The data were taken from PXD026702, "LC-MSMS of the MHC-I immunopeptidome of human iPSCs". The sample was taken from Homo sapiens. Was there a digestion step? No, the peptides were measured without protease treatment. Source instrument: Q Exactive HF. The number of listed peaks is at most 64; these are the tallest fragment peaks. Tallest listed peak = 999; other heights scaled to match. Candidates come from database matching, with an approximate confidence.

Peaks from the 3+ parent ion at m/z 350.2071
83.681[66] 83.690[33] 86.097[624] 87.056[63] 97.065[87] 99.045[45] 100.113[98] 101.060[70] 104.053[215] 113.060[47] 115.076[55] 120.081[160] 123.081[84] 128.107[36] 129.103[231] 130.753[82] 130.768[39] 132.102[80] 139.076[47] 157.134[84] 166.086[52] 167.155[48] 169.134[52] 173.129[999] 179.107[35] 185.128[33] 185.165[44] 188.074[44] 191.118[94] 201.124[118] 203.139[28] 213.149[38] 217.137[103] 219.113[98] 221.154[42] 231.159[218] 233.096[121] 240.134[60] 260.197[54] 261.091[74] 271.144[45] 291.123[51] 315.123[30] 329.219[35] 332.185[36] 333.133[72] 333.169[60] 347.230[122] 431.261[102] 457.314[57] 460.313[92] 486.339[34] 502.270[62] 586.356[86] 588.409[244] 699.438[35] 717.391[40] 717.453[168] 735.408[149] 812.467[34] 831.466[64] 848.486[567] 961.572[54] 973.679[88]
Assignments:
173.13 → a2
86.10 → imm. L/I
848.49 → y7
588.41 → y5
104.05 → imm. M
717.45 → y6
347.23 → y3
233.10 → int ME-CO
201.12 → b2
460.31 → y4
132.10 → y1
261.09 → int ME
831.47 → y7-NH3
502.27 → int LMEK
457.31 → int KISK
961.57 → y8
260.20 → y2
699.44 → y6-H2O
329.22 → y3-H2O
First choice: SLMEKISKL [firm, 99%]
Modifications: none
Elemental formula: C46H85N11O14S
Monoisotopic mass: 1047.5998 Da
Share of listed intensity explained: 55%
Bond coverage: 8 of 8
Organism: Homo sapiens